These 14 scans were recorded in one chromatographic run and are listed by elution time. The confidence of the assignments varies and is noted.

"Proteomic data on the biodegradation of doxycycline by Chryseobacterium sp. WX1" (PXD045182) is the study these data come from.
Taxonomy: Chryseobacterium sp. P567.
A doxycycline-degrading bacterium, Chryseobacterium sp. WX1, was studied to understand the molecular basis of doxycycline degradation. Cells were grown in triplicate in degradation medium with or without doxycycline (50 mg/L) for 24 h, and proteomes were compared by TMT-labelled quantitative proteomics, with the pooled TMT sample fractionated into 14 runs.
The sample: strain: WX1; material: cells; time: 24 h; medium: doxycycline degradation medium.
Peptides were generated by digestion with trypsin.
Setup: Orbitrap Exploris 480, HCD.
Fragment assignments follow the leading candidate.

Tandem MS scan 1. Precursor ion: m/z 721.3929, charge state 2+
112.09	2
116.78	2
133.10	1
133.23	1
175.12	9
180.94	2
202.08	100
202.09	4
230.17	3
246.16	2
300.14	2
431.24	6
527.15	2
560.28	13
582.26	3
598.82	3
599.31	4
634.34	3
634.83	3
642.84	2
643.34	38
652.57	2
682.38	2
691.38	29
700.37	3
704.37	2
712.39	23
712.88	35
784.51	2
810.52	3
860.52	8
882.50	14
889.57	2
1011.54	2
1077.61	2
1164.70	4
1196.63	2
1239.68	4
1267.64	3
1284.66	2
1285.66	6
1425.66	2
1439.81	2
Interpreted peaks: 175.12 = y1 +R, 246.16 = y2 +A, 431.24 = y4 +AN, 560.28 = y5 +E, 882.50 = b4, 1011.54 = b5 +E, 1196.63 = b7 +AN, 598.82 = b7++, 634.34 = b8++ +A, 712.39 = p-H2O++, 712.88 = p-NH3++, 112.09 = imm R-NH3, 230.17 = intact tag, 599.31 = b7++ 13C
Candidate sequences:
1. [+229.1629]-K[+229.1629]ASDEANAR + a sodium ion in place of a proton (+21.982 Da) (site open) 0.90
Observed mass: 1440.771 Da

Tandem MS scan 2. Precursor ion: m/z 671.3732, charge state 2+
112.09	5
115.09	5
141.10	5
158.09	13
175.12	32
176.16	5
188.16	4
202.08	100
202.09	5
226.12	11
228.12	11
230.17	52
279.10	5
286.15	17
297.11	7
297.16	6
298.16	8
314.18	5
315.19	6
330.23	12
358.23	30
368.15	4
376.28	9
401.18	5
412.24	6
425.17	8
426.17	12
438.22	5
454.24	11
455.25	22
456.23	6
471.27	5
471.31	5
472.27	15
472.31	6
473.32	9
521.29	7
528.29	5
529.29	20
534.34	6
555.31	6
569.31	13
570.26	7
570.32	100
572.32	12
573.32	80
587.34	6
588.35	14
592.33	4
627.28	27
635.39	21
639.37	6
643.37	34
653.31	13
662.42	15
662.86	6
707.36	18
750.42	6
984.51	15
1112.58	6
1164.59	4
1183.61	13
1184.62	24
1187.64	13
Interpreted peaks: 376.28 = y1 +K[+229.1629], 534.34 = y3 +GT, 635.39 = y4 +T, 750.42 = y5 +D, 984.51 = y7 +YA, 358.23 = b1 +[+229.1629]-Q, 521.29 = b2 +Y, 592.33 = b3 +A, 707.36 = b4 +D, 330.23 = a1, 662.86 = p-NH3++, 230.17 = intact tag
Candidate sequences:
1. [+229.1629]-QYADTGTK[+229.1629] 0.85
2. another sequence or form 0.15
Elemental formula: C53[13C]8H98N12[15N]2O19
Theoretical neutral mass: 1340.7342 Da
Precursor error: -1.7 ppm
Observed mass: 1340.732 Da

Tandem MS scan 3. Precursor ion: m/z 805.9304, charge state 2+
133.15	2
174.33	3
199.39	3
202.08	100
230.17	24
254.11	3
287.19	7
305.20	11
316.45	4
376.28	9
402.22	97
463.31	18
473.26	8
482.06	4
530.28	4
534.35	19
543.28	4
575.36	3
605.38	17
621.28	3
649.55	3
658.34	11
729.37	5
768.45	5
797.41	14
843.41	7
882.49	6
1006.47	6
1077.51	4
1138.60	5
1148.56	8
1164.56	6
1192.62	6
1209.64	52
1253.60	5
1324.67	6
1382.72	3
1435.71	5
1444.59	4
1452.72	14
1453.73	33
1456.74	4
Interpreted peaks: 376.28 = y1 +K[+229.1629], 463.31 = y2 +S, 534.35 = y3 +A, 605.38 = y4 +A, 768.45 = y5 +Y, 882.49 = y6 +N, 1138.60 = y9 +GQA, 1209.64 = y10 +A, 1324.67 = y11 +N[+0.9840], 287.19 = b1 +[+229.1629]-G, 402.22 = b2 +N[+0.9840], 473.26 = b3 +A, 530.28 = b4 +G, 658.34 = b5 +Q, 729.37 = b6 +A, 843.41 = b7 +N, 1006.47 = b8 +Y, 1077.51 = b9 +A, 1148.56 = b10 +A, 1192.62 = y10-NH3, 797.41 = p-NH3++, 230.17 = intact tag
Candidate sequences:
1. [+229.1629]-GN[+0.9840]AGQANYAASK[+229.1629] 0.99
Elemental formula: C63[13C]8H113N17[15N]2O23
Theoretical neutral mass: 1609.8466 Da
Precursor error: -0.2 ppm
Observed mass: 1609.846 Da

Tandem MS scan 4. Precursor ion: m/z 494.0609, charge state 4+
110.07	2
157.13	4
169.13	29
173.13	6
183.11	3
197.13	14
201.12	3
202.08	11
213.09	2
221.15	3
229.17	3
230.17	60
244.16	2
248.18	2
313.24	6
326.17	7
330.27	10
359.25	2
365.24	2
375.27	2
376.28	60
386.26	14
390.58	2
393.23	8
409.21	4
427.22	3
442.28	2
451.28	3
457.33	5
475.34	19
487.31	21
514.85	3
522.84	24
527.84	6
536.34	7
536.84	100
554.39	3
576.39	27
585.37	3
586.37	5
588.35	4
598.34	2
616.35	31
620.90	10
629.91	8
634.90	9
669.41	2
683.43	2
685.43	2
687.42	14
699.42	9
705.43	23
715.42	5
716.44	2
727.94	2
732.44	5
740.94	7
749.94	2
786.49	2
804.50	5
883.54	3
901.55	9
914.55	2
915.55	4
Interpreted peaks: 376.28 = y1 +K[+229.1629], 475.34 = y2 +V, 576.39 = y3 +T, 705.43 = y4 +E, 804.50 = y5 +V, 901.55 = y6 +P, 451.28 = y6++, 629.91 = y7++ +K[+229.1629], 487.31 = b2 +K[+229.1629]E, 244.16 = b2++, 616.35 = b3 +E, 715.42 = b4 +V, 536.84 = b5++ +K[+229.1629], 585.37 = b6++ +P, 390.58 = b6+++, 634.90 = b7++ +V, 699.42 = b8++ +E, 749.94 = b9++ +T, 359.25 = y1-NH3, 457.33 = y2-H2O, 687.42 = y4-H2O, 786.49 = y5-H2O, 883.54 = y6-H2O, 442.28 = y6-H2O++, 620.90 = y7-H2O++, 598.34 = b3-H2O, 527.84 = b5-H2O++, 740.94 = b9-H2O++, 330.27 = a1, 588.35 = a3, 169.13 = internal PV-CO, 173.13 = internal TV-CO, 183.11 = internal TV-H2O, 197.13 = internal PV, 201.12 = internal TV, 326.17 = internal PVE, 427.22 = internal PVET, 554.39 = internal VK[+229.1629]P, 586.37 = internal EVK[+229.1629], 683.43 = internal EVK[+229.1629]P, 230.17 = intact tag
Candidate sequences:
1. K[+229.1629]EEVK[+229.1629]PVETVK[+229.1629] 0.70
2. [+229.1629]-KEEVK[+229.1629]PVETVK[+229.1629] 0.30
The site of the modification is ambiguous.
Observed mass: 1972.214 Da

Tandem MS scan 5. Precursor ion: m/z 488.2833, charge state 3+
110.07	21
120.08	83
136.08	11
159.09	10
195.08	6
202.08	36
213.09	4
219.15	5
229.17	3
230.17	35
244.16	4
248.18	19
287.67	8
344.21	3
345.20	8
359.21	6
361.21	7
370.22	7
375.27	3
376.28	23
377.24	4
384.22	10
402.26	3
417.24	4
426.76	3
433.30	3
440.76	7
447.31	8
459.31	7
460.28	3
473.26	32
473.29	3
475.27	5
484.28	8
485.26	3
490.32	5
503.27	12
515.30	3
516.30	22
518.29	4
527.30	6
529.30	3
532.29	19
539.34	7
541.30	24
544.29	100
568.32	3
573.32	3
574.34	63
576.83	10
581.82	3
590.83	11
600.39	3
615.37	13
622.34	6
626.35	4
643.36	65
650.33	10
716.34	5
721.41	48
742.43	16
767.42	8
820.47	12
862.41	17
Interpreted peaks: 376.28 = y1 +K[+229.1629], 459.31 = y2 +T[-18.0106], 574.34 = y3 +D, 287.67 = y3++, 721.41 = y4 +F, 361.21 = y4++, 820.47 = y5 +V, 460.28 = y6++ +V, 359.21 = b1 +[+229.1629]-E, 473.26 = b2 +N, 544.29 = b3 +A, 643.36 = b4 +V, 742.43 = b5 +V, 516.30 = a3, 615.37 = a4, 120.08 = imm F, 230.17 = intact tag
Candidate sequences:
1. [+229.1629]-ENAVVFDT[-18.0106]K[+229.1629] 0.75
2. [+229.1629]-ENAVVFD[-18.0106]TK[+229.1629] 0.10
The site of the modification is ambiguous.
Observed mass: 1461.828 Da

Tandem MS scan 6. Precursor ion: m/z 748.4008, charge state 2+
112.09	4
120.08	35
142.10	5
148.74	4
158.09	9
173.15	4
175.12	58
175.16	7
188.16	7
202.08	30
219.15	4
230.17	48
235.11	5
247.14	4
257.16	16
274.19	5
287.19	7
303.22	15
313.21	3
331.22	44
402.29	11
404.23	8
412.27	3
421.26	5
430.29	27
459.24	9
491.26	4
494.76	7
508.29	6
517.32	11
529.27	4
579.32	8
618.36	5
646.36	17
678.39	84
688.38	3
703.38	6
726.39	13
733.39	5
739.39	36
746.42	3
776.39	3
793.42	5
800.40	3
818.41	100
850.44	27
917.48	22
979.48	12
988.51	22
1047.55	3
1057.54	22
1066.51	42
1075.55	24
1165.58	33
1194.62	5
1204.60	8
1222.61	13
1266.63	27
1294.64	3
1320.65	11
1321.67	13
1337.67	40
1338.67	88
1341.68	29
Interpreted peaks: 175.12 = y1 +R, 274.19 = y2 +V, 421.26 = y3 +F, 508.29 = y4 +S, 579.32 = y5 +A, 678.39 = y6 +V, 793.42 = y7 +D, 850.44 = y8 +G, 979.48 = y9 +E, 1066.51 = y10 +S, 1165.58 = y11 +V, 331.22 = b1 +[+229.1629]-T, 430.29 = b2 +V, 517.32 = b3 +S, 646.36 = b4 +E, 703.38 = b5 +G, 818.41 = b6 +D, 917.48 = b7 +V, 988.51 = b8 +A, 1075.55 = b9 +S, 1222.61 = b10 +F, 158.09 = y1-NH3, 257.16 = y2-NH3, 404.23 = y3-NH3, 491.26 = y4-NH3, 776.39 = y7-NH3, 412.27 = b2-H2O, 800.40 = b6-H2O, 1057.54 = b9-H2O, 1204.60 = b10-H2O, 303.22 = a1, 402.29 = a2, 618.36 = a4, 1047.55 = a9, 1194.62 = a10, 739.39 = p-H2O++, 219.15 = internal FV-CO, 235.11 = internal SF, 247.14 = internal FV, 112.09 = imm R-NH3, 120.08 = imm F, 230.17 = intact tag
Candidate sequences:
1. [+229.1629]-TVSEGDVASFVR 0.99
Elemental formula: C62[13C]4H107N16[15N]O22
Theoretical neutral mass: 1494.7881 Da
Precursor error: -0.7 ppm
Observed mass: 1494.787 Da

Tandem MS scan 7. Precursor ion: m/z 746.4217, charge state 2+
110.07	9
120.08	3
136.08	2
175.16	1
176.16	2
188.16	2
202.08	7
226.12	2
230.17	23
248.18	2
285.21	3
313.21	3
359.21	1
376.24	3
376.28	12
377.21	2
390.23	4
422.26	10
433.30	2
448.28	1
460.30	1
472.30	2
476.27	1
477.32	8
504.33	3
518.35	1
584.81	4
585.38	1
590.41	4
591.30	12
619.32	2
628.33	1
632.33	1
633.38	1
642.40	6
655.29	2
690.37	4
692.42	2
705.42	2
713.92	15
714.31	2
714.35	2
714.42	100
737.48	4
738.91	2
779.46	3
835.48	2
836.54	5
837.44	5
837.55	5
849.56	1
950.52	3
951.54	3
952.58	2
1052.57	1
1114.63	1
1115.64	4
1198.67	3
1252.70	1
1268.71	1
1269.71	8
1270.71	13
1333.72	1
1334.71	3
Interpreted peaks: 376.28 = y1 +K[+229.1629], 477.32 = y2 +T, 590.41 = y3 +I, 737.48 = y4 +F, 836.54 = y5 +V, 1114.63 = y7 +YD, 377.21 = b1 +[+229.1629]-M[+15.9949], 655.29 = b3 +YD, 460.30 = y2-NH3, 476.27 = b2-CH4SO, 591.30 = b3-CH4SO, 690.37 = b4-CH4SO, 837.44 = b5-CH4SO, 950.52 = b6-CH4SO, 713.92 = p-CH4SO++, 120.08 = imm F, 136.08 = imm Y, 230.17 = intact tag, 714.42 = p-CH4SO++ 13C, 837.55 = y5 13C, 1115.64 = y7 13C
Candidate sequences:
1. [+229.1629]-M[+15.9949]YDVFITK[+229.1629] at M+1 0.90
Elemental formula: C64[13C]8H113N11[15N]2O18S
Theoretical neutral mass: 1489.8256 Da
Observed mass: 1490.829 Da (M+1 peak)

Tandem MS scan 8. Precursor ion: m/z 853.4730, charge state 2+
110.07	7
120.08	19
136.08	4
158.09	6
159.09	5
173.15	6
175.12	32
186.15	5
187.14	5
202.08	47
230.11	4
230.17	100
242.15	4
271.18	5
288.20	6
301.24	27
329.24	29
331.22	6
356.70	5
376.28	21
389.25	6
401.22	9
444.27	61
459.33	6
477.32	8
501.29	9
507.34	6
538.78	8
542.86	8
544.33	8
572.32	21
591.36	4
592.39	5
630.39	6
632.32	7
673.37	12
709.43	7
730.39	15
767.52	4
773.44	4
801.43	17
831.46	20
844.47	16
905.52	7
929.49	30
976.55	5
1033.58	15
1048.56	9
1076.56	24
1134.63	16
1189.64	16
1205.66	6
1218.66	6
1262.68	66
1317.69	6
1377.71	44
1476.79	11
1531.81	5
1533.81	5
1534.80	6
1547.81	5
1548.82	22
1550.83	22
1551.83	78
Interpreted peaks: 175.12 = y1 +R, 288.20 = y2 +L, 389.25 = y3 +T, 630.39 = y5 +LQ, 905.52 = y7 +QF, 1033.58 = y9 +GA, 1134.63 = y10 +T, 1205.66 = y11 +A, 1262.68 = y12 +G, 1377.71 = y13 +D, 329.24 = b1 +[+229.1629]-V, 444.27 = b2 +D, 501.29 = b3 +G, 572.32 = b4 +A, 673.37 = b5 +T, 730.39 = b6 +G, 801.43 = b7 +A, 929.49 = b8 +Q, 1076.56 = b9 +F, 1189.64 = b10 +L, 1317.69 = b11 +Q, 158.09 = y1-NH3, 271.18 = y2-NH3, 301.24 = a1, 544.33 = a4, 773.44 = a7, 1048.56 = a9, 844.47 = p-H2O++, 230.11 = internal QT, 242.15 = internal LQ, 120.08 = imm F, 230.17 = intact tag
Candidate sequences:
1. [+229.1629]-VDGATGAQFLQTLR 0.99
Elemental formula: C72[13C]4H125N20[15N]O23
Theoretical neutral mass: 1704.9362 Da
Precursor error: -2.8 ppm
Observed mass: 1704.931 Da

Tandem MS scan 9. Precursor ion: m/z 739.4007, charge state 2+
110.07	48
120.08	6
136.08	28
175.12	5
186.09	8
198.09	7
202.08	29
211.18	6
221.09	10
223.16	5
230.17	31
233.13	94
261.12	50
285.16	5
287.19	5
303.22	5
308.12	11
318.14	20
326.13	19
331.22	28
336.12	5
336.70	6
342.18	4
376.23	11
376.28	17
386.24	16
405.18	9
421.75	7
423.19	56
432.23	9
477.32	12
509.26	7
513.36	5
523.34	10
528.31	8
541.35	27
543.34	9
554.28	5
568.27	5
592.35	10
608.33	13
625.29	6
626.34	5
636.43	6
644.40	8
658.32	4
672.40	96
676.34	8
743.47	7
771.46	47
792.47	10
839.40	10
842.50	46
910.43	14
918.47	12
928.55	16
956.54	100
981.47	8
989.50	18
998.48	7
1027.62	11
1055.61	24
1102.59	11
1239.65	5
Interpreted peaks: 326.13 = y3 +YGS, 423.19 = y4 +P, 331.22 = b1 +[+229.1629]-T, 541.35 = b3 +PL, 672.40 = b4 +M, 771.46 = b5 +V, 842.50 = b6 +A, 956.54 = b7 +N, 1055.61 = b8 +V, 308.12 = y3-H2O, 405.18 = y4-H2O, 523.34 = b3-H2O, 303.22 = a1, 513.36 = a3, 644.40 = a4, 743.47 = a5, 928.55 = a7, 1027.62 = a8, 186.09 = internal AN, 221.09 = internal YG, 233.13 = internal PY-CO, 261.12 = internal PY, 285.16 = internal VAN, 318.14 = internal PYG, 342.18 = internal PLM, 626.34 = internal PLMVAN, 136.08 = imm Y, 230.17 = intact tag
Candidate sequences:
1. [+229.1629]-TPLMVANVPYGS 0.99
Elemental formula: C64[13C]4H109N14[15N]O19S
Theoretical neutral mass: 1476.7849 Da
Precursor error: +1.3 ppm
Observed mass: 1476.787 Da

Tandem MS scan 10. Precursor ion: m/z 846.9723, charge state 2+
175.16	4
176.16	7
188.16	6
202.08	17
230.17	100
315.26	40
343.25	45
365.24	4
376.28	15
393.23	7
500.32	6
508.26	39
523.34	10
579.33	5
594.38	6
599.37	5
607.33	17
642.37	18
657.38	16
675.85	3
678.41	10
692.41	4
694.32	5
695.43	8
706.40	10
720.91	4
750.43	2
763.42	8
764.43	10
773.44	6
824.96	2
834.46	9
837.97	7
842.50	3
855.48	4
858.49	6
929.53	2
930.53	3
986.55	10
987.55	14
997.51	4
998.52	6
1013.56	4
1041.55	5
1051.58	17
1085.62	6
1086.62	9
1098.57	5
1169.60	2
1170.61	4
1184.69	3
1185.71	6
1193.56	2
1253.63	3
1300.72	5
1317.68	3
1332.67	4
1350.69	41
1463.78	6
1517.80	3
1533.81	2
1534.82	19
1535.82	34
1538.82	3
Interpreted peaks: 376.28 = y1 +K[+229.1629], 523.34 = y2 +F, 594.38 = y3 +A, 695.43 = y4 +T, 858.49 = y5 +Y, 929.53 = y6 +A, 986.55 = y7 +G, 1085.62 = y8 +V, 1184.69 = y9 +V, 393.23 = b1 +[+229.1629]-Y, 508.26 = b2 +D, 607.33 = b3 +V, 706.40 = b4 +V, 763.42 = b5 +G, 834.46 = b6 +A, 997.51 = b7 +Y, 1098.57 = b8 +T, 1169.60 = b9 +A, 678.41 = y4-NH3, 365.24 = a1, 579.33 = a3, 230.17 = intact tag, 764.43 = b5 13C, 930.53 = y6 13C, 987.55 = y7 13C, 998.52 = b7 13C, 1086.62 = y8 13C, 1170.61 = b9 13C
Candidate sequences:
1. [+229.1629]-YDVVGAYTAFK[+229.1629] at M+1 0.99
Elemental formula: C75[13C]8H124N14[15N]2O21
Theoretical neutral mass: 1690.9336 Da
Observed mass: 1691.930 Da (M+1 peak)

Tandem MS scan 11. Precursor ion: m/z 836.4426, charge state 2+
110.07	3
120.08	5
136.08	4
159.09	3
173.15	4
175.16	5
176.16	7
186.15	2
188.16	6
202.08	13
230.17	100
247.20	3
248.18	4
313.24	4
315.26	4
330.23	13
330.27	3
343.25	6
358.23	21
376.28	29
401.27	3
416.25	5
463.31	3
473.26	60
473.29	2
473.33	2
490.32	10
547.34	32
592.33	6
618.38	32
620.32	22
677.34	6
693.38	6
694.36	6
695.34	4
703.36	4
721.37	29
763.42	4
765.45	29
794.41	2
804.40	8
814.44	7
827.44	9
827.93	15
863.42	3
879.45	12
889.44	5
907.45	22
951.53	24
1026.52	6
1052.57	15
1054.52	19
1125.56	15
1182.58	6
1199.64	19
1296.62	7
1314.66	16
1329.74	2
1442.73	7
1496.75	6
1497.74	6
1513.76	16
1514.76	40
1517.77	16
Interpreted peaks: 376.28 = y1 +K[+229.1629], 490.32 = y2 +N, 547.34 = y3 +G, 618.38 = y4 +A, 765.45 = y5 +F, 951.53 = y6 +W, 1052.57 = y7 +T, 1199.64 = y8 +F, 1314.66 = y9 +D, 358.23 = b1 +[+229.1629]-Q, 473.26 = b2 +D, 620.32 = b3 +F, 721.37 = b4 +T, 907.45 = b5 +W, 1054.52 = b6 +F, 1125.56 = b7 +A, 1182.58 = b8 +G, 1296.62 = b9 +N, 473.29 = y2-NH3, 703.36 = b4-H2O, 889.44 = b5-H2O, 330.23 = a1, 592.33 = a3, 693.38 = a4, 879.45 = a5, 1026.52 = a6, 827.44 = p-H2O++, 827.93 = p-NH3++, 120.08 = imm F, 159.09 = imm W, 230.17 = intact tag
Candidate sequences:
1. [+229.1629]-QDFTWFAGNK[+229.1629] 0.90
Elemental formula: C73[13C]8H116N16[15N]2O20
Theoretical neutral mass: 1670.8822 Da
Precursor error: -6.9 ppm
Observed mass: 1670.871 Da

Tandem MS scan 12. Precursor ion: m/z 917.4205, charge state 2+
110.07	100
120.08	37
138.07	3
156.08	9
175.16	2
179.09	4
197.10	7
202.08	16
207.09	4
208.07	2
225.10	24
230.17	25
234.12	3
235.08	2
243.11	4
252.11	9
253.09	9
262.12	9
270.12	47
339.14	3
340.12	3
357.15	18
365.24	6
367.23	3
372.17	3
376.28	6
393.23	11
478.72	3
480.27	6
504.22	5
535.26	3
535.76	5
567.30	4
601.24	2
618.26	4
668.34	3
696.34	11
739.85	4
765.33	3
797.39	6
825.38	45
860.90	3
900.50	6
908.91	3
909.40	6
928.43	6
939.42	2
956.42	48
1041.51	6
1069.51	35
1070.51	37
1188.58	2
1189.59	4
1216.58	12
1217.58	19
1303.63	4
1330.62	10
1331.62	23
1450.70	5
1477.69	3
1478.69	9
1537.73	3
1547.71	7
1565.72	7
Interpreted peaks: 270.12 = y2 +HN, 357.15 = y3 +S, 504.22 = y4 +F, 618.26 = y5 +N, 765.33 = y6 +F, 393.23 = b1 +[+229.1629]-Y, 480.27 = b2 +S, 567.30 = b3 +S, 696.34 = b4 +E, 825.38 = b5 +E, 956.42 = b6 +M, 1069.51 = b7 +L, 1216.58 = b8 +F, 1330.62 = b9 +N, 1477.69 = b10 +F, 252.11 = y2-H2O, 253.09 = y2-NH3, 339.14 = y3-H2O, 340.12 = y3-NH3, 601.24 = y5-NH3, 1547.71 = b11-NH3, 365.24 = a1, 668.34 = a4, 797.39 = a5, 928.43 = a6, 1041.51 = a7, 1188.58 = a8, 908.91 = p-NH3++, 197.10 = internal SH-CO, 207.09 = internal SH-H2O, 225.10 = internal SH, 234.12 = internal FN-CO, 262.12 = internal FN, 372.17 = internal FSH, 110.07 = imm H, 120.08 = imm F, 230.17 = intact tag, 1070.51 = b7 13C
Candidate sequences:
1. [+229.1629]-YSSEEMLFNFSHN 0.99
Elemental formula: C79[13C]4H117N18[15N]O26S
Theoretical neutral mass: 1832.8242 Da
Precursor error: +1.2 ppm
Observed mass: 1832.826 Da

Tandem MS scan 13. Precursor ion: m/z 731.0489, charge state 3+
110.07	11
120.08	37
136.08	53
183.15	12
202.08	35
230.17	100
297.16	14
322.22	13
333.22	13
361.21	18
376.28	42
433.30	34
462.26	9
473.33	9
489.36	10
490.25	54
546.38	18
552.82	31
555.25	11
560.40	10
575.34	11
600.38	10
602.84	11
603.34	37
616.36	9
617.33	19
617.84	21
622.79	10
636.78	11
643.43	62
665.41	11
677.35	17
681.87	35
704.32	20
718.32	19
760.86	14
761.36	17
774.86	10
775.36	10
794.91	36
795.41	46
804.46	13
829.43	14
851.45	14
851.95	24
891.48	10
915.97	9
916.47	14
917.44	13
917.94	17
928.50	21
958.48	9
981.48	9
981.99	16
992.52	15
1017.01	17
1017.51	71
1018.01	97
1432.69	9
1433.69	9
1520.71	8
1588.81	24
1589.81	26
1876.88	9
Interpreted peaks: 376.28 = y1 +K[+229.1629], 433.30 = y2 +G, 546.38 = y3 +I, 643.43 = y4 +P, 322.22 = y4++, 617.33 = y8++, 1588.81 = y11 +PEE, 794.91 = y11++, 851.45 = y12++ +I, 915.97 = y13++ +E, 361.21 = b1 +[+229.1629]-M, 490.25 = b2 +E, 603.34 = b3 +I, 829.43 = b5 +PE, 958.48 = b6 +E, 333.22 = a1, 462.26 = a2, 575.34 = a3, 136.08 = imm Y, 230.17 = intact tag, 617.84 = y8++ 13C, 795.41 = y11++ 13C, 851.95 = y12++ 13C, 916.47 = y13++ 13C, 1589.81 = y11 13C
Candidate sequences:
1. [+229.1629]-MEIPEEEYYLPIGK[+229.1629] with a sodium ion in place of a proton (+21.982 Da); the site is not settled 0.90
Observed mass: 2190.125 Da

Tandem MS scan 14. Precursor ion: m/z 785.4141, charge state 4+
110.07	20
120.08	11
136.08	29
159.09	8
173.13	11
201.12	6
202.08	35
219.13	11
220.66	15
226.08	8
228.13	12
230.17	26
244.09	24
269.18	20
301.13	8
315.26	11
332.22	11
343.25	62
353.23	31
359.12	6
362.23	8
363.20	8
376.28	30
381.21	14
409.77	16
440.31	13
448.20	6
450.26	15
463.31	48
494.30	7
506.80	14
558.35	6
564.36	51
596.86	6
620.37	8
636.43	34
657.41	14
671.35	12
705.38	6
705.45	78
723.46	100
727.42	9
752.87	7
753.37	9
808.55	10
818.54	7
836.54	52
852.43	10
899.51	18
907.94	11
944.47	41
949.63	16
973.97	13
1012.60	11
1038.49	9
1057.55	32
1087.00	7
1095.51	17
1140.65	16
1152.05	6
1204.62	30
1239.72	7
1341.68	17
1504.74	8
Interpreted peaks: 376.28 = y1 +K[+229.1629], 463.31 = y2 +S, 564.36 = y3 +T, 727.42 = y4 +Y, 944.47 = y6 +C[+57.0215]G, 1057.55 = y7 +L, 1204.62 = y8 +F, 1341.68 = y9 +H, 671.35 = y9++, 1504.74 = y10 +Y, 752.87 = y10++, 852.43 = y12++ +AQ, 973.97 = y14++ +DQ, 1038.49 = y15++ +E, 1095.51 = y16++ +N, 1152.05 = y17++ +L, 343.25 = b1 +[+229.1629]-L, 440.31 = b2 +P, 636.43 = b4 +PV, 723.46 = b5 +S, 836.54 = b6 +I, 949.63 = b7 +L, 907.94 = y13-NH3++, 1087.00 = y16-NH3++, 705.45 = b5-H2O, 818.54 = b6-H2O, 315.26 = a1, 808.55 = a6, 173.13 = internal SI-CO, 201.12 = internal SI, 226.08 = internal NE-H2O, 228.13 = internal LN, 244.09 = internal NE, 301.13 = internal YH, 359.12 = internal NED, 381.21 = internal PPVS, 448.20 = internal YHF, 494.30 = internal PPVSI, 110.07 = imm H, 120.08 = imm F, 136.08 = imm Y, 230.17 = intact tag, 753.37 = y10++ 13C
Candidate sequences:
1. [+229.1629]-LPPVSILNEDQAQYHFLC[+57.0215]GYTSK[+229.1629] 0.99
Elemental formula: C137[13C]8H222N32[15N]2O41S
Theoretical neutral mass: 3137.6262 Da
Precursor error: +0.4 ppm
Observed mass: 3137.627 Da